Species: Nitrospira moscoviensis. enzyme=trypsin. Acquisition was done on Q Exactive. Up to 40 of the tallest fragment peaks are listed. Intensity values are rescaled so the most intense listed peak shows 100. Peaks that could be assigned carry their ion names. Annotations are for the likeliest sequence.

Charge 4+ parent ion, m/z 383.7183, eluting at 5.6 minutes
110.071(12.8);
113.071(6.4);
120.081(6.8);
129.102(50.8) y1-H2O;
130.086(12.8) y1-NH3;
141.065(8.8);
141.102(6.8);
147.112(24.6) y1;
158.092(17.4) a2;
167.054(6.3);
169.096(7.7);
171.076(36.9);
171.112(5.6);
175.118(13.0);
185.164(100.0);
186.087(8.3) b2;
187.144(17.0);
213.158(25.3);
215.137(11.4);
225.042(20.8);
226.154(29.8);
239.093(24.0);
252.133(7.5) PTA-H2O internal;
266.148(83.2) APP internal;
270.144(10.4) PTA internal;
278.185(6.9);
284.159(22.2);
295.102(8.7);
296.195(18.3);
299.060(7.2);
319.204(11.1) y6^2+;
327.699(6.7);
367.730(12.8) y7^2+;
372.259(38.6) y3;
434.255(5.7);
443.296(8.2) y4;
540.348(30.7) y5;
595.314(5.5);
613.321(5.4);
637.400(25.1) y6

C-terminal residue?
Lysine, K.

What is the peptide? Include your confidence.
NANTKPTAPPPAPKK
Assignment confidence: 99%

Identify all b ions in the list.
b2.

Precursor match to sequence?
The m/z calculates to 383.7202, so the error is -5.0 ppm.

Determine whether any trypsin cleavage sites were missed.
The count is 1, after K14.

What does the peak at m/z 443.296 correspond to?
The signal at m/z 443.296 corresponds to y4, namely the last 4 residues (APKK), charge 1+.